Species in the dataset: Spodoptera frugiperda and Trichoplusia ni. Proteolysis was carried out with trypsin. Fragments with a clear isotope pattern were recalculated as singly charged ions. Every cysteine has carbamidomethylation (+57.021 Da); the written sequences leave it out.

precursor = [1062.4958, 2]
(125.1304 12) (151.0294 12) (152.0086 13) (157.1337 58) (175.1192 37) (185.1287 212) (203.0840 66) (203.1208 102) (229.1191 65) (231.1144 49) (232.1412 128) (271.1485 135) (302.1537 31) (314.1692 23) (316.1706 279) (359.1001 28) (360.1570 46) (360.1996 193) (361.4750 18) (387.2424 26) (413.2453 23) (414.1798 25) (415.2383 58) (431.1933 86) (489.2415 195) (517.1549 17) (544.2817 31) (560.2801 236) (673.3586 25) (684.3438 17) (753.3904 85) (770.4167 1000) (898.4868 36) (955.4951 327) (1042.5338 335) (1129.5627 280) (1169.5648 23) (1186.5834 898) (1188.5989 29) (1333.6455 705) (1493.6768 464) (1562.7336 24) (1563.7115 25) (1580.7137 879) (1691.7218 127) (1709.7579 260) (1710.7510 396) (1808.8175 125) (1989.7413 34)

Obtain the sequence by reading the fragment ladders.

The 2+ precursor at m/z 1062.4958 corresponds to a neutral mass of 2122.977 Da.

We read the y series from the C-terminus, starting from water plus a proton (19.018):
y1 175.1192: +156.1014 = R
y2 232.1412: +57.0220 = G
y3 360.1996: +128.0584 = Q
y4 489.2415: +129.0419 = E
y5 560.2801: +71.0386 = A
y6 673.3586: +113.0785 = L/I
y7 770.4167: +97.0581 = P
y9 955.4951: +185.0784 = a gap, perhaps A + N, or G + Q
y10 1042.5338: +87.0387 = S
y11 1129.5627: +87.0289 = S
y12 1186.5834: +57.0207 = G
y13 1333.6455: +147.0621 = F
y14 1493.6768: +160.0313 = C(+57.02)
y15 1580.7137: +87.0369 = S
y16 1709.7579: +129.0442 = E
y17 1808.8175: +99.0596 = V
The gap from the last y ion to the whole peptide (MH+) is 315.17, which corresponds to unidentified residues

b series, reading in from the N-terminus, initial value a proton (1.007):
b2 185.1287: +184.1214 = a gap, perhaps A + L/I
b3 316.1706: +131.0419 = M
b4 415.2383: +99.0677 = V
b5 544.2817: +129.0434 = E

What the steps support is [184.1214]MVESCFGSS[185.0784]PLAEQGR; they leave the rest open. L = Leu or Ile.

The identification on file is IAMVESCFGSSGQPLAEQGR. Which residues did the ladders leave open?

184.1214: IA, 184.121 by calculation
185.0784: GQ, 185.080 by calculation
Calculated mass 2122.978 Da; observed 2122.977 Da.

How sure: 0.99
Labelled peaks: 770.4167 -> y7+, 1186.5834 -> y12+, 1580.7137 -> y15+, 1333.6455 -> y13+, 1493.6768 -> y14+, 1710.7510 -> y16+ M+1, 1042.5338 -> y10+, 955.4951 -> y9+, 1129.5627 -> y11+, 316.1706 -> b3+, 1709.7579 -> y16+, 560.2801 -> y5+, 185.1287 -> b2+, 489.2415 -> y4+, 360.1996 -> y3+, 232.1412 -> y2+, 1808.8175 -> y17+, 203.1208 -> internal-MV-CO, 431.1933 -> internal-AMVE, 753.3904 -> y7-NH3+, 203.0840 -> internal-AM, 229.1191 -> internal-VE, 415.2383 -> b4+, 157.1337 -> a2+, 231.1144 -> internal-MV, 360.1570 -> internal-MVE, 175.1192 -> y1+, 302.1537 -> internal-AMV, 544.2817 -> b5+, 387.2424 -> a4+, 673.3586 -> y6+, 1169.5648 -> y12-NH3+, 314.1692 -> internal-LAE